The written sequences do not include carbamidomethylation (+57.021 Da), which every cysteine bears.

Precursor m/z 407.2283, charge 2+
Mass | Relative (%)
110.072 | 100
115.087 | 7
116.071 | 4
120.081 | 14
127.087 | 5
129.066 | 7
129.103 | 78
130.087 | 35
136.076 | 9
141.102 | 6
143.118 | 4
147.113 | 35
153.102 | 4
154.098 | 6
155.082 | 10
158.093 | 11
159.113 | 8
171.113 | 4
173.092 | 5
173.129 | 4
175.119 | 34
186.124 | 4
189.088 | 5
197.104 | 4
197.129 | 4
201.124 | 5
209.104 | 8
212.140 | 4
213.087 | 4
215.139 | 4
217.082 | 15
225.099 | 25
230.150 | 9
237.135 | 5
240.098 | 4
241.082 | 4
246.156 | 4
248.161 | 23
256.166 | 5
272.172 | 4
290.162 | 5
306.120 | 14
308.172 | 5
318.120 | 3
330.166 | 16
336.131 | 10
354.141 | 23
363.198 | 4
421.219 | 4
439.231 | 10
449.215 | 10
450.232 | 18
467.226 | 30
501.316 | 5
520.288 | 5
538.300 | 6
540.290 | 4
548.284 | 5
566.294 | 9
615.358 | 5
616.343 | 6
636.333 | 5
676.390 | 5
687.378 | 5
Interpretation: HSELVTK - 0.99
Formula: C35H60N10O12
Monoisotopic mass: 812.4392 Da
Precursor mass error: +3.5 ppm
Intensity explained: 62%
Protein match: Ciliary rootlet coiled-coil protein 2 (Crocc2, F6XLV1)
Species: Mus musculus
Neutral mass: 812.442 Da
Residues whose order the peaks leave open: none
Peaks accounted for:
110.072	imm H
129.103	y1-H2O
130.087	y1-NH3
147.113	y1
173.129	internal-VT-CO
189.088	internal-SE-CO
197.104	a2
201.124	internal-VT
217.082	internal-SE
225.099	b2
230.150	y2-H2O
248.161	y2
330.166	internal-SEL
336.131	b3-H2O
354.141	b3
439.231	a4
449.215	b4-H2O
467.226	b4
538.300	a5
548.284	b5-H2O
566.294	b5
676.390	y6

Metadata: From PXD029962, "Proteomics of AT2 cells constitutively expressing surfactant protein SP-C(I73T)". Biological source: Mus musculus. The proteins were cleaved with trypsin. Tandem mass spectra were obtained on Q Exactive HF by means of HCD fragmentation.